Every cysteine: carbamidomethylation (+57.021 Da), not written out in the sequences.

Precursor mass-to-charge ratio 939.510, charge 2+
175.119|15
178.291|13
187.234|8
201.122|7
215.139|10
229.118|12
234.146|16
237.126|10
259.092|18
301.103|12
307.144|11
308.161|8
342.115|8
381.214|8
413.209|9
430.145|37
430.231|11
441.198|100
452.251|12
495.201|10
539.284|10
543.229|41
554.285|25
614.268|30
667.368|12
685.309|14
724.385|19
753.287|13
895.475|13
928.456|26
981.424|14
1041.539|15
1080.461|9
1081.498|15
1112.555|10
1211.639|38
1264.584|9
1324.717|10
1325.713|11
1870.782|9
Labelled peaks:
  234.146 y2+ +SK
  381.214 y3+ +F
  452.251 y4+ +A
  539.284 y5+ +S
  928.456 y8+ +NQF
  1041.539 y9+ +I
  1211.639 y11+ +GL
  1324.717 y12+ +L
  441.198 b4+
  554.285 b5+ +L
  667.368 b6+ +L
  724.385 b7+ +G
  308.161 b3-H2O+
  201.122 internal-LD-CO
  215.139 internal-TL
  229.118 internal-LD
  1325.713 y12+ 13C
Leading candidate: [Gln->pyro-Glu]-QTLDLLGLINQFSAFSK - secure, 99%
PTMs: cyclisation to pyroglutamate on the N-terminus; Elemental formula: C87H136N20O26; Bonds covered: 10 of 16; Protein's organism: Zalophus californianus; Order not shown by the fragments: Q1-D4, N10-F12, S16-K17

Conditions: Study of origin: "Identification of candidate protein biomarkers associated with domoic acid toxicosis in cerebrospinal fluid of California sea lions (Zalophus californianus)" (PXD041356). The sample was taken from Zalophus californianus. Proteomics of cerebrospinal fluid from stranded California sea lions to find candidate biomarkers of domoic acid toxicosis. Animals were grouped as acute toxicosis (n=8), chronic toxicosis (n=19) or no toxicosis (n=13), with 40 post-mortem CSF samples analysed label-free. Recorded for this sample: material: cerebrospinal fluid; setting: stranded animals in rehabilitation, collected post-mortem. Proteins were cut into peptides with trypsin. MS used: Orbitrap Fusion Lumos.